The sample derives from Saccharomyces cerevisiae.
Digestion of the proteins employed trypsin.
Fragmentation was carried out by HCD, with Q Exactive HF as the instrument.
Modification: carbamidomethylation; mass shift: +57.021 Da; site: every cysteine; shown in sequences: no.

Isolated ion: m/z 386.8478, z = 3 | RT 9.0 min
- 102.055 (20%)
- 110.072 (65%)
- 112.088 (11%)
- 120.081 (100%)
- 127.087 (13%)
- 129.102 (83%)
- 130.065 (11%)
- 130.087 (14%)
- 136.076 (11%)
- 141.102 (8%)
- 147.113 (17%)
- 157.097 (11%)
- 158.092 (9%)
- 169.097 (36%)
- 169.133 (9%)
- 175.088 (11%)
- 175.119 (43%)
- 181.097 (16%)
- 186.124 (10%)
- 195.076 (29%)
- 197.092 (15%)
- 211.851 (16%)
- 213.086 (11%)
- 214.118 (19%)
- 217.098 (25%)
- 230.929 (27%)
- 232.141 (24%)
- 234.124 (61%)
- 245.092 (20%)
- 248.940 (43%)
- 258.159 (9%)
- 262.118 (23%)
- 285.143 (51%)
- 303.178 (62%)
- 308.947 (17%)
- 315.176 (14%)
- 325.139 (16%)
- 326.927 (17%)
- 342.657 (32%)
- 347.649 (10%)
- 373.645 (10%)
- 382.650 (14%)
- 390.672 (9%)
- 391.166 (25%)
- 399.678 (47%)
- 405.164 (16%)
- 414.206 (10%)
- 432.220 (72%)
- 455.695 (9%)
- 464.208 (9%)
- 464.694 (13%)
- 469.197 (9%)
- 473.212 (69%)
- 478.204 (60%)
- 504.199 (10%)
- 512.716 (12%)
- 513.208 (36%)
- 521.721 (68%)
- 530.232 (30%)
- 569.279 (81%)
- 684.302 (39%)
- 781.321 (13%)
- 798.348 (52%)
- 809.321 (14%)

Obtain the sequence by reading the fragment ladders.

Converting the precursor at m/z 386.8478 (3+) to neutral mass gives 1157.522 Da.

y series read C-terminus first; origin at water plus a proton (19.018):
y1 175.119: +156.101 = R
y2 232.141: +57.022 = G
y3 303.178: +71.037 = A
y4 432.220: +129.042 = E
y5 569.279: +137.059 = H
y6 684.302: +115.023 = D
y7 798.348: +114.046 = N
What remains between the final y ion and the whole peptide (MH+)? 360.18 = residues left unassigned

Partial sequence: {360.18}NDHEAGR.

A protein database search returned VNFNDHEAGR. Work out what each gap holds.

360.18 Da is VNF, whose residues add up to 360.180.
The peptide's calculated mass is 1157.521 Da.

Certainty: high, 99%
Peak identities:
- 102.055: imm E
- 110.072: imm H
- 112.088: imm R-NH3
- 120.081: imm F
- 158.092: y1-NH3
- 175.119: y1
- 186.124: a2
- 197.092: b2-NH3
- 214.118: b2
- 232.141: y2
- 234.124: internal NF-CO
- 262.118: internal NF
- 285.143: y5²⁺
- 303.178: y3
- 342.657: y6²⁺
- 390.672: y7-H2O²⁺
- 391.166: y7-NH3²⁺
- 399.678: y7²⁺
- 414.206: y4-H2O
- 432.220: y4
- 464.694: y8-NH3²⁺
- 473.212: y8²⁺
- 521.721: y9-NH3²⁺
- 530.232: y9²⁺
- 569.279: y5
- 684.302: y6
- 781.321: y7-NH3
- 798.348: y7